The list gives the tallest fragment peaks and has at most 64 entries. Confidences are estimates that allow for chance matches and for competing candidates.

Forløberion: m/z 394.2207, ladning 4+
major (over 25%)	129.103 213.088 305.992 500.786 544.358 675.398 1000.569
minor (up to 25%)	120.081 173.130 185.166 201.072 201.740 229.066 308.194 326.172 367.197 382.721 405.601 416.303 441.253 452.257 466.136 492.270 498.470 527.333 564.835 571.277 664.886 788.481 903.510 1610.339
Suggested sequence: MNSLKPDLMQLRK
Estimated confidence: 0.99
Modifications: none
Molecular formula: C67H120N20O19S2
Cleavages seen: 8 of 12
Taxon: Homo sapiens
Observed mass: 1572.854 Da
Fragment ions:
- y(3), 416.303
- y(4), 544.358
- y(5), 675.398
- y(6), 788.481
- y(7), 903.510
- y(7)^2, 452.257
- y(8), 1000.569
- y(8)^2, 500.786
- y(9)^2, 564.835
- y(11)^2, 664.886
- y(1)-H2O, 129.103
- y(4)-NH3, 527.333
- y(8)-NH3^2, 492.270
- b(2)-NH3, 229.066
- b(10)-NH3^2, 571.277
- PD internal, 213.088
- PDL internal, 326.172

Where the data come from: The biological source of the sample is Homo sapiens. Digestion protease: trypsin. Fragmentation by HCD.